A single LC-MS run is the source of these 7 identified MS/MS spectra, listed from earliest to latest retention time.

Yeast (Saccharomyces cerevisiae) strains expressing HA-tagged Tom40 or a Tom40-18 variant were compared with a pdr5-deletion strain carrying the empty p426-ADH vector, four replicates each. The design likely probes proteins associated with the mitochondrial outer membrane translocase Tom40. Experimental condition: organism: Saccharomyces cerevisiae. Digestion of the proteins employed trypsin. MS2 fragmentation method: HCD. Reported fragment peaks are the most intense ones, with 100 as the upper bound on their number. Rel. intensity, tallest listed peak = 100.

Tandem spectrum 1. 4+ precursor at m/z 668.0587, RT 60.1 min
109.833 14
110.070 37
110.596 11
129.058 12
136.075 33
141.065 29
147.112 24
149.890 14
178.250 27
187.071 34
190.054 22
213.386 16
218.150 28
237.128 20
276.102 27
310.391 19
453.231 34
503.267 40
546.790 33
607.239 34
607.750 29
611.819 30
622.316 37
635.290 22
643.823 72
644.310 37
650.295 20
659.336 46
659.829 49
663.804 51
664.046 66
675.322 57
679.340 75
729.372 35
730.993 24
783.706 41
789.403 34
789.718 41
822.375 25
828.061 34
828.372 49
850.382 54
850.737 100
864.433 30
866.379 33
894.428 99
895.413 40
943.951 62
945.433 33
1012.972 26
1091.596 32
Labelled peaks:
* 503.27 = y9^2
* 643.82 = y12^2
* 679.34 = y13^2
* 453.23 = y13^3
* 894.43 = y17^2
* 943.95 = y18^2
* 675.32 = y19^3
* 607.24 = b10^2
* 276.10 = a2
* 663.80 = precursor-NH3^4
* 110.07 = Imm-H
First choice: C[+71.0371]EENVHVSEDVAGSHGSFTNARPR
Assignment confidence: probable, 90%
Also possible: n/a

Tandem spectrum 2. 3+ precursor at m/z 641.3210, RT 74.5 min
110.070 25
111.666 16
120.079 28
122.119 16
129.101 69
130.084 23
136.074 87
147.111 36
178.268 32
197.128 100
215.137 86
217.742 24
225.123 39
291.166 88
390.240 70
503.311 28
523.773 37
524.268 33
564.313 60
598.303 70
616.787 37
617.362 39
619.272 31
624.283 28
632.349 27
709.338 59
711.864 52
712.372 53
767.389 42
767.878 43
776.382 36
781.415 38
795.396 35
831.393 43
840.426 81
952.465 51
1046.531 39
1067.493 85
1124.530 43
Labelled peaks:
* 147.11 = y1
* 291.17 = y3
* 390.24 = y4
* 503.31 = y5
* 617.36 = y6
* 952.47 = y9
* 1067.49 = y10
* 598.30 = y11^2
* 711.86 = y13^2
* 840.43 = y15^2
* 129.10 = y1-H2O
* 130.08 = y1-NH3
* 767.39 = y14-NH3^2
* 225.12 = b2-H2O
* 709.34 = b6-H2O
* 1124.53 = b10-H2O
* 215.14 = a2
* 136.07 = Imm-Y
* 712.37 = y13^2 iso1
First choice: ELEQNLKDGDYNLVGSK
Assignment confidence: secure, 99%
Also possible: n/a

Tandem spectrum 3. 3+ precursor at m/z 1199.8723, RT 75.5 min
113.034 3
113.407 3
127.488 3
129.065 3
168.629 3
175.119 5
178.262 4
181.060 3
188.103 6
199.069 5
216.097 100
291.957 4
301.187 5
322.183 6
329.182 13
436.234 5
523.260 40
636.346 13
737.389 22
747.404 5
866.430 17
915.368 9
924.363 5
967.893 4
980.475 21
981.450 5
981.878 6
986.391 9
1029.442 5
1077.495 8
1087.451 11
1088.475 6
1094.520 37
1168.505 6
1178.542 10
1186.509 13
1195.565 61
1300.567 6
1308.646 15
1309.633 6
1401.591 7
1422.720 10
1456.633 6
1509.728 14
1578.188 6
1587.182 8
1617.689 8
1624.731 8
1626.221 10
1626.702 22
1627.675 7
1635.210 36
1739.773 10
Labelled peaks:
* 175.12 = y1
* 322.18 = y2
* 436.23 = y3
* 523.26 = y4
* 636.35 = y5
* 737.39 = y6
* 866.43 = y7
* 980.48 = y8
* 1094.52 = y9
* 1195.57 = y10
* 1308.65 = y11
* 1509.73 = y13
* 1624.73 = y14
* 1739.77 = y15
* 1635.21 = y30^2
* 216.10 = b2
* 329.18 = b3
* 1088.48 = b21^2
* 1077.50 = y9-NH3
* 1178.54 = y10-NH3
* 1578.19 = y29-NH3^2
* 1626.22 = y30-H2O^2
* 1626.70 = y30-NH3^2
* 199.07 = b2-NH3
* 1300.57 = b25-H2O^2
* 188.10 = a2
* 301.19 = a3
First choice: TNLPSSSSC[+71.0371]ASHATVNTEDDSNLTNNETISNFR
Assignment confidence: probable, 90%
Also possible: n/a

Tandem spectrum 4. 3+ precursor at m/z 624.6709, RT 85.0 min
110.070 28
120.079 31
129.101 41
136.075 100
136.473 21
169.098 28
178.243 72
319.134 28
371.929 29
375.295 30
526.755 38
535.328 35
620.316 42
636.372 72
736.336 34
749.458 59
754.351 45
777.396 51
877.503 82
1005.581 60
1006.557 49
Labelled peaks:
* 535.33 = y5
* 636.37 = y6
* 749.46 = y7
* 877.50 = y9
* 1005.58 = y11
* 754.35 = b8
* 526.76 = b12^2
* 169.10 = b2-NH3
* 736.34 = b8-H2O
* 110.07 = Imm-H
* 120.08 = Imm-F
First choice: GKHDTAGSIGAGALTGALFK
Assignment confidence: probable, 90%
Also possible: n/a

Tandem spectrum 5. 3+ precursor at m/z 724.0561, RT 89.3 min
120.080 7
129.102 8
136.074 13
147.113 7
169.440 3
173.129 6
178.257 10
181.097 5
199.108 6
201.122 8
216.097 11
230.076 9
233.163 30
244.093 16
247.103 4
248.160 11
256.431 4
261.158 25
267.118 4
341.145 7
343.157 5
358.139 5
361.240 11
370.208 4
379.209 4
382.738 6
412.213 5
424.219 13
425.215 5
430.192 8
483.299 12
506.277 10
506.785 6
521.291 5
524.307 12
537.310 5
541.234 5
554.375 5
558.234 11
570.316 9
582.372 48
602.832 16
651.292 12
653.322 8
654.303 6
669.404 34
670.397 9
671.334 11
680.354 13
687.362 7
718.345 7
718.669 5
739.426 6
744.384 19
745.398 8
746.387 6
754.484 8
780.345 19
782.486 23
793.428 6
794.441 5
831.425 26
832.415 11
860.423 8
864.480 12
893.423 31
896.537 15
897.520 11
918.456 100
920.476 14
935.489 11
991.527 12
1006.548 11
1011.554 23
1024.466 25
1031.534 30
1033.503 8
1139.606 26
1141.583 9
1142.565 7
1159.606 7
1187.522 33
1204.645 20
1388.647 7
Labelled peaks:
* 147.11 = y1
* 248.16 = y2
* 361.24 = y3
* 524.31 = y4
* 687.36 = y5
* 744.38 = y6
* 831.43 = y7
* 918.46 = y8
* 1031.53 = y9
* 1159.61 = y10
* 1388.65 = y12
* 483.30 = b5
* 582.37 = b6
* 669.40 = b7
* 782.49 = b8
* 896.54 = b9
* 1011.55 = b10
* 506.28 = b10^2
* 1139.61 = b11
* 570.32 = b11^2
* 129.10 = y1-H2O
* 1141.58 = y10-H2O
* 1142.57 = y10-NH3
* 382.74 = b8-H2O^2
* 554.38 = a6
* 173.13 = int SL-CO
* 201.12 = int SL
* 216.10 = int DQ-CO
* 230.08 = int ND
* 244.09 = int DQ
* 430.19 = int SLND
* 136.07 = Imm-Y
First choice: GRGVLVSLNDQISSGYYITK
Assignment confidence: secure, 99%
Also possible: n/a
Looks chimeric with: LFYMLESNESSK, 2+, precursor 724.34. Ions: b2 261.16, b3 424.22, y6 651.29, y8 893.42, y9 1024.47, y10 1187.52

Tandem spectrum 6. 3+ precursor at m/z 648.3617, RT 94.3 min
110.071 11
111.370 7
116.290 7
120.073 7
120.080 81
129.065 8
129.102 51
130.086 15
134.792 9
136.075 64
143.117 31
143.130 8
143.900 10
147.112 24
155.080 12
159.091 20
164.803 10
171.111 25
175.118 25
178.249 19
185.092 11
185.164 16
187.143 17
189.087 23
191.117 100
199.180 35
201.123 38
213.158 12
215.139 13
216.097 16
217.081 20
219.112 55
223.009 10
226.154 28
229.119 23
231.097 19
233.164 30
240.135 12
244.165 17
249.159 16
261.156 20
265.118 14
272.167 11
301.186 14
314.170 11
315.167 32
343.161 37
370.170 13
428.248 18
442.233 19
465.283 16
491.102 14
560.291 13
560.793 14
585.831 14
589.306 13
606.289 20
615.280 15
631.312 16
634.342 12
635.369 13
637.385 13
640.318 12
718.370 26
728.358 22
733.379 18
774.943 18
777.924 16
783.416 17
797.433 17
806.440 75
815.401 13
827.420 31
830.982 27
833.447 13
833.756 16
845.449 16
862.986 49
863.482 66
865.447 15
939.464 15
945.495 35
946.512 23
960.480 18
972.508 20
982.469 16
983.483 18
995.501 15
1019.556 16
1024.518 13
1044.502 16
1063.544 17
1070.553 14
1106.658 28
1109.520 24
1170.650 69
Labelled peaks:
* 147.11 = y1
* 261.16 = y2
* 945.50 = y8
* 1170.65 = y10
* 585.83 = y10^2
* 635.37 = y11^2
* 777.92 = y14^2
* 806.44 = y15^2
* 862.99 = y16^2
* 219.11 = b2
* 129.10 = y1-H2O
* 130.09 = y1-NH3
* 1106.66 = y10-CH4SO
* 797.43 = y15-H2O^2
* 830.98 = y16-CH4SO^2
* 833.45 = b16-NH3^2
* 191.12 = a2
* 343.16 = int LGGD
* 120.08 = Imm-F
* 863.48 = y16^2 iso1
First choice: AFLGGDIVPKPVDLM[+15.9949]LNK
Assignment confidence: probable, 90%
Also possible: n/a

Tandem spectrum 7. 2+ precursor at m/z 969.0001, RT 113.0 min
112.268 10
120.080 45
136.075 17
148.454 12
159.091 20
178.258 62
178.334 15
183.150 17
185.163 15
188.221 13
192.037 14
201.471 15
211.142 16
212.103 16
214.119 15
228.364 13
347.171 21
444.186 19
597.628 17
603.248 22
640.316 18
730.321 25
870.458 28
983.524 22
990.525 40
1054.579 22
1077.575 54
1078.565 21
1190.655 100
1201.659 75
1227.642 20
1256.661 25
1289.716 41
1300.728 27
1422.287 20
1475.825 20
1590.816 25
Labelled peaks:
* 990.53 = y8
* 1077.58 = y9
* 1190.66 = y10
* 1289.72 = y11
* 1475.83 = y12
* 1590.82 = y13
* 347.17 = b3
* 444.19 = b4-H2O
* 730.32 = b6-NH3
* 120.08 = Imm-F
* 159.09 = Imm-W
First choice: QAFDWVLSNIEAQFLR
Assignment confidence: probable, 90%
Also possible: n/a